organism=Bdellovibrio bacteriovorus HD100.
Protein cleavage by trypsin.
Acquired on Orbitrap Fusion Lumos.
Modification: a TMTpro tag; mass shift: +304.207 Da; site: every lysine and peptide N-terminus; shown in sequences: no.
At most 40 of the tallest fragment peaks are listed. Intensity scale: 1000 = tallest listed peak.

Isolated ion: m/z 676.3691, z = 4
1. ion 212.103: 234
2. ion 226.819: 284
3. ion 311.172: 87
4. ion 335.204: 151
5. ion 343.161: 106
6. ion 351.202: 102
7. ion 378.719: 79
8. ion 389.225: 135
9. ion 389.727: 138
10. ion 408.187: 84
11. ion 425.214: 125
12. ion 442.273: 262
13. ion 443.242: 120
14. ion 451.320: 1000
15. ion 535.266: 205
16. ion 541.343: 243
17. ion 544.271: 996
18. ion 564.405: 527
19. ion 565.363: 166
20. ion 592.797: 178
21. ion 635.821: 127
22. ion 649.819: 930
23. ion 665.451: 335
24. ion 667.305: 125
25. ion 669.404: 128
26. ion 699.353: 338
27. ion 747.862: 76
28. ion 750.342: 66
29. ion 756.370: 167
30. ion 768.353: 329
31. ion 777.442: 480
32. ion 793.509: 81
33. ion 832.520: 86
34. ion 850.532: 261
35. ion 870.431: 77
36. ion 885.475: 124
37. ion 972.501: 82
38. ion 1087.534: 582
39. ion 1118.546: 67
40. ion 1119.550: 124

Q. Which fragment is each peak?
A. 451.320: y1+ +K; 564.405: y2+ +I; 665.451: y3+ +T; 793.509: y4+ +Q; 850.532: y5+ +G; 442.273: b1+ +H; 541.343: b2+ +V; 669.404: b3+ +Q; 335.204: b3++; 378.719: b4++ +S; 885.475: b5+ +E; 443.242: b5++; 972.501: b6+ +S; 1087.534: b7+ +D; 544.271: b7++; 592.797: b8++ +P; 649.819: b9++ +N; 699.353: b10++ +V; 756.370: b11++ +N; 870.431: b13++ +ID; 832.520: y5-H2O+; 535.266: b7-H2O++; 747.862: b11-NH3++; 212.103: int. PN; 311.172: int. PNV; 343.161: int. NID; 425.214: int. PNVN

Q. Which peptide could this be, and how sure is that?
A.
- HVQSESDPNVNIDIGQTIK	99%

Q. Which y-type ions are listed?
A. y1, y2, y3, y4 and y5.